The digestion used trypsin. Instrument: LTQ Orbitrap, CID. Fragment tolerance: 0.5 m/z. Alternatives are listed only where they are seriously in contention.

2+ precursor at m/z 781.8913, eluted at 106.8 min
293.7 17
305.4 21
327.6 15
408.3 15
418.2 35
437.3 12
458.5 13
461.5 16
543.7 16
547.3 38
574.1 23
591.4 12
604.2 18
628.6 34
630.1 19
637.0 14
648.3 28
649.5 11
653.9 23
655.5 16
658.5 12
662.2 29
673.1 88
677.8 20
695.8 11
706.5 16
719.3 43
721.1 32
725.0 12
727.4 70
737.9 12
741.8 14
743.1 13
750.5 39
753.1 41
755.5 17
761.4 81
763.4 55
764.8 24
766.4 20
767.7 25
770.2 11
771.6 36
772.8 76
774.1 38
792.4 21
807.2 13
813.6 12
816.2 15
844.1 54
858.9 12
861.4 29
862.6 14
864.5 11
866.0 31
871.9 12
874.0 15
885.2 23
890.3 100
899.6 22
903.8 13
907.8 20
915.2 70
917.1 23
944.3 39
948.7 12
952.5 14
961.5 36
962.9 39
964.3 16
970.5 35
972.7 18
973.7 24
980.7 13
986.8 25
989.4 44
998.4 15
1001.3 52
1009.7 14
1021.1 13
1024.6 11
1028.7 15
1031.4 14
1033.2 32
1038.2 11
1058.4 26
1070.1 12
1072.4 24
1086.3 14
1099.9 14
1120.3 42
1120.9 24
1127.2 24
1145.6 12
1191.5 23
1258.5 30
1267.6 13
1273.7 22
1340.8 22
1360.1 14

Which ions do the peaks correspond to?
- 418.2: y4
- 547.3: y5
- 574.1: b6
- 648.3: y6
- 649.5: y6 M+1
- 673.1: b7
- 695.8: y13(2+)
- 761.4: y7
- 772.8: p-18(2+)
- 890.3: y8
- 915.2: b9
- 989.4: y9
- 1120.3: y10
- 1191.5: y11
- 1258.5: b12

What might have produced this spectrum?
GDAQAMVELTELTGK
Estimated confidence: 99%
Competing matches: n/a